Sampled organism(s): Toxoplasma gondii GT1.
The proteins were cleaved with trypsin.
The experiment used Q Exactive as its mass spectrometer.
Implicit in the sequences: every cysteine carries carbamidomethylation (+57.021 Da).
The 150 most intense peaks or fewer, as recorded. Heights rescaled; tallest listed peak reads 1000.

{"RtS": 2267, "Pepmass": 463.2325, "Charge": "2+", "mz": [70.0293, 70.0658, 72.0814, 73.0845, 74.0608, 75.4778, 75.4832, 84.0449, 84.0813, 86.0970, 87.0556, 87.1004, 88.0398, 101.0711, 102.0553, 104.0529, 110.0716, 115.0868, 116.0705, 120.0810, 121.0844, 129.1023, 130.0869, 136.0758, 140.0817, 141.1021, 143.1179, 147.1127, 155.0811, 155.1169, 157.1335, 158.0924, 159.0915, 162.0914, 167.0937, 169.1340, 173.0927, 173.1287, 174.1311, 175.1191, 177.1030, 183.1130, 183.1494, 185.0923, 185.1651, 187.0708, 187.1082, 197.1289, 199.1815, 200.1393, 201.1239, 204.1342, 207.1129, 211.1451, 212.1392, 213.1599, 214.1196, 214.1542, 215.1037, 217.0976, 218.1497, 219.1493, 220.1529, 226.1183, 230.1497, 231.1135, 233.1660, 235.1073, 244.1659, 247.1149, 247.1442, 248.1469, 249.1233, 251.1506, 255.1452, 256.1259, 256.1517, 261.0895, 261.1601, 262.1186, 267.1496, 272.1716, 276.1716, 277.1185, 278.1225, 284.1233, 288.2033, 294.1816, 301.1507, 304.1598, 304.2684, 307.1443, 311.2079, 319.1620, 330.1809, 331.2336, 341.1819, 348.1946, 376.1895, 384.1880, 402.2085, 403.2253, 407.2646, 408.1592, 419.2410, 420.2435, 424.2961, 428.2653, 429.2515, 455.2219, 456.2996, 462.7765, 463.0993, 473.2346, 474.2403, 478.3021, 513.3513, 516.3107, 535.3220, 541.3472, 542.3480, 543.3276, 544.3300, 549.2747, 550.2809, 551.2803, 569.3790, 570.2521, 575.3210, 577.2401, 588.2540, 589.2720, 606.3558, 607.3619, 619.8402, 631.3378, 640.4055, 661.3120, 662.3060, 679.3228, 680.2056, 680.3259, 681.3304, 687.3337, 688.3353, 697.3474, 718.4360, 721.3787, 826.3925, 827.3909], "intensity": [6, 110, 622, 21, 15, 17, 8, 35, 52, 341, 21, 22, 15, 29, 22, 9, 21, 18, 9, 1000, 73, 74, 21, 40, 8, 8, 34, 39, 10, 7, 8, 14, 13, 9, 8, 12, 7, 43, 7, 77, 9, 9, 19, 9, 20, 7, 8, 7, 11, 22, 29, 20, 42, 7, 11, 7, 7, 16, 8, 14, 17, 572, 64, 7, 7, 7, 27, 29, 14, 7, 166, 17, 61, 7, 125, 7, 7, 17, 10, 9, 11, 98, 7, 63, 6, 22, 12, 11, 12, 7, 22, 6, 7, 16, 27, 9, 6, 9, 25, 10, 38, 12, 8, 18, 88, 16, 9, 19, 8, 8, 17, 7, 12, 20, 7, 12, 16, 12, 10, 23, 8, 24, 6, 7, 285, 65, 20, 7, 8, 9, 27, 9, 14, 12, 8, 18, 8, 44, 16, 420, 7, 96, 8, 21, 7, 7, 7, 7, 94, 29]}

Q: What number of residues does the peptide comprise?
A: Residues: 7.

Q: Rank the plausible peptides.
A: VFEMFPR, very high

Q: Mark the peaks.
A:
mz,ion
70.07,immonium P
72.08,immonium V
73.08,immonium V M+1
84.04,immonium E-H2O
102.06,immonium E
104.05,immonium M
120.08,immonium F
121.08,immonium F M+1
158.09,y1-NH3
175.12,y1
219.15,a2
220.15,a2 M+1
247.14,b2
248.15,b2 M+1
249.12,int(FE-CO)
255.15,y2-NH3
261.09,int(EM)
272.17,y2
277.12,int(FE)
278.12,int(FE) M+1
348.19,a3
376.19,b3
408.16,int(FEM)
419.24,y3
420.24,y3 M+1
550.28,y4
551.28,y4 M+1
661.31,y5-H2O
679.32,y5
680.33,y5 M+1
681.33,y5 M+2
826.39,y6
827.39,y6 M+1

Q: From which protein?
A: Putative lanp (TGGT1_271810, S7V3U0), residues 162 to 168.

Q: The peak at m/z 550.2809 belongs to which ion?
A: You are looking at y4 at m/z 550.2809, which corresponds to the last 4 residues (MFPR), charge 1+.

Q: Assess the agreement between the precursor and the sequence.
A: Error in ppm: -2.5 (calculated m/z 463.2337).

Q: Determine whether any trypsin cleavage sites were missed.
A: No.